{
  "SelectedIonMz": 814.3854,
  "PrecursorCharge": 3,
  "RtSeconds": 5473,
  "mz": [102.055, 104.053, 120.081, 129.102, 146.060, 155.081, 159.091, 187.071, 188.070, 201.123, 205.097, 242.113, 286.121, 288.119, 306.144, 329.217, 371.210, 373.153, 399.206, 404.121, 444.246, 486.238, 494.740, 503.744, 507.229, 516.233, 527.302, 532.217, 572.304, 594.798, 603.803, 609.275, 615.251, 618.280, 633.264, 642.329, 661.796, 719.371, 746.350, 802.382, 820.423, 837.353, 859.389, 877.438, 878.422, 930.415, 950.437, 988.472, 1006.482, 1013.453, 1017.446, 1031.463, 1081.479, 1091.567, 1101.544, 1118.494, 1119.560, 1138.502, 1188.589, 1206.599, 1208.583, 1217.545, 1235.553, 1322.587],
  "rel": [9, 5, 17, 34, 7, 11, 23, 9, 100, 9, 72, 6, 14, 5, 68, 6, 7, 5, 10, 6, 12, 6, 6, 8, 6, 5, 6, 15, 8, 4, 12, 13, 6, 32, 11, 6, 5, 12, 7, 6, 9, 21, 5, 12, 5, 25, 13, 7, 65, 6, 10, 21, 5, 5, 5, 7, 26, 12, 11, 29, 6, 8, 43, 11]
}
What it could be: {"KVTN(+0.98)GAFTGEISPGMIKDC(+57.02)GATW": "very high"}
Mods: deamidation on N4 and carbamidomethylation on C19
Molecular formula: C106H165N27O35S2
Theoretical neutral mass: 2440.1403 Da
Mass error: -2.4 ppm
Explained intensity: 69%
From protein: Triosephosphate isomerase (TPI1, P60174)
Protein positions: 69-91
Protein's organism: Homo sapiens
Measured neutral mass: 2440.134 Da
Order not fixed by the main ion series: K1-T3, G5-A6, K17-A21
Labelled peaks:
m/z 205.097: y1
m/z 306.144: y2
m/z 837.353: y7
m/z 950.437: y8
m/z 1081.479: y9
m/z 1138.502: y10
m/z 1235.553: y11
m/z 618.280: y11^2
m/z 1322.587: y12
m/z 661.796: y12^2
m/z 329.217: b3
m/z 444.246: b4
m/z 572.304: b6
m/z 719.371: b7
m/z 820.423: b8
m/z 877.438: b9
m/z 1006.482: b10
m/z 503.744: b10^2
m/z 1119.560: b11
m/z 1206.599: b12
m/z 603.803: b12^2
m/z 1217.545: y11-H2O
m/z 609.275: y11-H2O^2
m/z 988.472: b10-H2O
m/z 494.740: b10-H2O^2
m/z 1188.589: b12-H2O
m/z 594.798: b12-H2O^2
m/z 1091.567: a11
m/z 155.081: int. PG
m/z 187.071: int. GE
m/z 201.123: int. VT
m/z 242.113: int. SPG
m/z 286.121: int. PGM
m/z 288.119: int. TGE
m/z 373.153: int. SPGM
m/z 399.206: int. PGMI
m/z 404.121: int. DC(+57.02)GA
m/z 527.302: int. PGMIK
m/z 642.329: int. PGMIKD
m/z 102.055: imm(E)
m/z 104.053: imm(M)
m/z 120.081: imm(F)
m/z 159.091: imm(W)

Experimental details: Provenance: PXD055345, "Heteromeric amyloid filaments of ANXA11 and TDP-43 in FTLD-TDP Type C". Sample: Homo sapiens. The sample: material: prefrontal cortex, sarkosyl-insoluble filament extract; clinical group: FTLD-TDP type C; extract: sarkosyl-insoluble, chymotrypsin digest; fraction: 4. enzyme=chymotrypsin. Mass spectrometer: Q Exactive Plus. Fragmentation method: HCD.